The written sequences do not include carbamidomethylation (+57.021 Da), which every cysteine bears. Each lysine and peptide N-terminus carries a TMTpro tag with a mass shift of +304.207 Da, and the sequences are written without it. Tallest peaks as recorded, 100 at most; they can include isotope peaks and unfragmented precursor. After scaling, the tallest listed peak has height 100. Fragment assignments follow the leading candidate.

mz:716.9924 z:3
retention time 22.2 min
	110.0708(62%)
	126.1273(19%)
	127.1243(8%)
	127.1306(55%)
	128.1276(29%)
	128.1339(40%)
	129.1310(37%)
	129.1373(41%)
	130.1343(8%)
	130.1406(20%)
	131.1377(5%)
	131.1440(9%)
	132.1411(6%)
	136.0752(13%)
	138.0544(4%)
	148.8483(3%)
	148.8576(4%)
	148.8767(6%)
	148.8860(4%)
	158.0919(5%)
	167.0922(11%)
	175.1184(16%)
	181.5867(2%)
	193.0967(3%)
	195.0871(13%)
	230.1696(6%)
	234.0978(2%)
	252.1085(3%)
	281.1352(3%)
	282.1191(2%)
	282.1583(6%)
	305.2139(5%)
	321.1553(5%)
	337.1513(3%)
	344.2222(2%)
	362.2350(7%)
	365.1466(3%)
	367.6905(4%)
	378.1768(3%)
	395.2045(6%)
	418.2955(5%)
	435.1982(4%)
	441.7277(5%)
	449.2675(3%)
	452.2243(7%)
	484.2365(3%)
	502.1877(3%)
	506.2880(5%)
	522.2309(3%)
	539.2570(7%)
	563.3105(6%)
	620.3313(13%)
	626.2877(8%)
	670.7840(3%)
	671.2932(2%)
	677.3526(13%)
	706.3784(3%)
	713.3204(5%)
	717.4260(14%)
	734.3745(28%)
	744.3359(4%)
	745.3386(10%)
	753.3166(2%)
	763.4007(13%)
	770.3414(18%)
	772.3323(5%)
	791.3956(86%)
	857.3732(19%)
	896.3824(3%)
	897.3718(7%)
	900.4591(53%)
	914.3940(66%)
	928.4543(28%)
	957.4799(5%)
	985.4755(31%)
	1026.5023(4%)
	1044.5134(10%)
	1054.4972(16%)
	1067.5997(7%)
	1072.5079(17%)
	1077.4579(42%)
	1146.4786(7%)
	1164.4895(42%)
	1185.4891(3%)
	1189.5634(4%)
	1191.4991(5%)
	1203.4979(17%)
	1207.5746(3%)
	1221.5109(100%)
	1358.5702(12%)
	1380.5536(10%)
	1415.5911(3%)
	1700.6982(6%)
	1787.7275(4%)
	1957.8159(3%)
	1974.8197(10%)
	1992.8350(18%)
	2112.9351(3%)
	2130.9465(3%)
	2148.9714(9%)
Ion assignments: 175.1184 y1, 395.2045 y3, 452.2243 y4, 539.2570 y5, 626.2877 y6, 713.3204 y7, 770.3414 y8, 857.3732 y9, 914.3940 y10, 1077.4579 y11, 1164.4895 y12, 1221.5109 y13, 1358.5702 y14, 1415.5911 y15, 1700.6982 y20, 1787.7275 y21, 362.2350 b1, 449.2675 b2, 506.2880 b3, 563.3105 b4, 620.3313 b5, 677.3526 b6, 734.3745 b7, 791.3956 b8, 928.4543 b9, 985.4755 b10, 1072.5079 b11, 158.0919 y1-NH3, 321.1553 y2-NH3, 378.1768 y3-NH3, 435.1982 y4-NH3, 522.2309 y5-NH3, 753.3166 y8-NH3, 896.3824 y10-H2O, 897.3718 y10-NH3, 1146.4786 y12-H2O, 1203.4979 y13-H2O, 670.7840 y14-H2O(2+), 484.2365 b10-H2O(2+), 1054.4972 b11-H2O, 706.3784 a7, 763.4007 a8, 900.4591 a9, 957.4799 a10, 1044.5134 a11, 2148.9714 prec, 167.0922 GH-CO internal, 195.0871 GH internal, 252.1085 GGH internal, 282.1191 HGS internal, 365.1466 GSYG internal, 110.0708 imm(H), 136.0752 imm(Y), 305.2139 intact tag, 126.1273 reporter ion, 127.1243 reporter ion, 127.1306 reporter ion, 128.1276 reporter ion, 128.1339 reporter ion, 129.1310 reporter ion, 129.1373 reporter ion, 130.1343 reporter ion, 130.1406 reporter ion, 131.1377 reporter ion, 131.1440 reporter ion, 132.1411 reporter ion
Peptide matches:
1. GSGGGGGGHGSYGSGSSSGGYR [0.99]
Monoisotopic mass: 2147.9541 Da
Explained intensity: 87%
Bond coverage: 20 of 21
Source protein: Keratin, type II cytoskeletal 1 (KRT1, P04264)
Cleavage: one end was not made by the enzyme

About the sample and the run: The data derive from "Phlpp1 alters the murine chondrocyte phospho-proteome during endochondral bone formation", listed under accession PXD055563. This one is from Mus musculus. Sample conditions: material: chondrocytes; extract: total protein (unenriched); fraction: 04. Digestion: trypsin. For these measurements the instrument was Orbitrap Fusion Lumos.